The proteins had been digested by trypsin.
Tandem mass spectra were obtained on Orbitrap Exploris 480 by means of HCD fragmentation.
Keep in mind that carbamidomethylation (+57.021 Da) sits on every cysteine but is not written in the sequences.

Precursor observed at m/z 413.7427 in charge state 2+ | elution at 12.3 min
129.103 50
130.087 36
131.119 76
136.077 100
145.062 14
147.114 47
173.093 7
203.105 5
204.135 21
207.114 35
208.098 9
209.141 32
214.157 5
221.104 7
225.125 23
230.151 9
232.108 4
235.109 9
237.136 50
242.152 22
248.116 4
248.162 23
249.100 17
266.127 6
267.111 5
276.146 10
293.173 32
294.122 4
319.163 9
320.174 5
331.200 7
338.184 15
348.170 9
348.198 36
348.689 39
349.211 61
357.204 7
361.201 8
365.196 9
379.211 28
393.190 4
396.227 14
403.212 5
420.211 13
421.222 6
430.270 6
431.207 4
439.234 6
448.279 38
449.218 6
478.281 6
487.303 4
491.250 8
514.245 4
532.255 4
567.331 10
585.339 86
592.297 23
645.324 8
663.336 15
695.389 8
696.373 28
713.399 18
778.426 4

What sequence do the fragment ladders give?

The neutral mass calculated from the precursor m/z 413.7427 and charge 2+ is 825.471 Da.

y series, read from the C-terminus, beginning at water plus a proton (19.018):
y1 147.114: +128.096 = K
y2 248.162: +101.048 = T
y3 349.211: +101.049 = T
y4 448.279: +99.068 = V
y5 585.339: +137.060 = H
y6 713.399: +128.060 = Q
How far from the last y ion to MH+? 113.08 = L/I

b ions read from the N-terminal end; the starting point is a proton (1.007):
b2 242.152: +241.145 = a gap, perhaps L/I + Q
b3 379.211: +137.059 = H
b4 478.281: +99.070 = V
The gap from the last b ion to the whole peptide (MH+, less water) is 330.19, which corresponds to a gap that this step does not resolve

For the matched peptide, LQHVTTK, the calculated mass is 825.471 Da. These steps cannot tell L from I.

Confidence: 0.99
Fragment ions:
* 129.103 = y(1)-H2O+
* 130.087 = y(1)-NH3+
* 147.114 = y(1)+
* 203.105 = internal-TT
* 209.141 = internal-HV-CO
* 214.157 = a(2)+
* 225.125 = b(2)-NH3+
* 230.151 = y(2)-H2O+
* 237.136 = internal-HV
* 242.152 = b(2)+
* 248.162 = y(2)+
* 266.127 = internal-QH
* 293.173 = y(5)++
* 320.174 = internal-HVT-H2O
* 331.200 = y(3)-H2O+
* 338.184 = internal-HVT
* 348.198 = y(6)-H2O++
* 348.689 = y(6)-NH3++
* 349.211 = y(3)+
* 357.204 = y(6)++
* 361.201 = b(3)-H2O+
* 365.196 = internal-QHV
* 379.211 = b(3)+
* 430.270 = y(4)-H2O+
* 439.234 = internal-HVTT
* 448.279 = y(4)+
* 478.281 = b(4)+
* 567.331 = y(5)-H2O+
* 585.339 = y(5)+
* 695.389 = y(6)-H2O+
* 696.373 = y(6)-NH3+
* 713.399 = y(6)+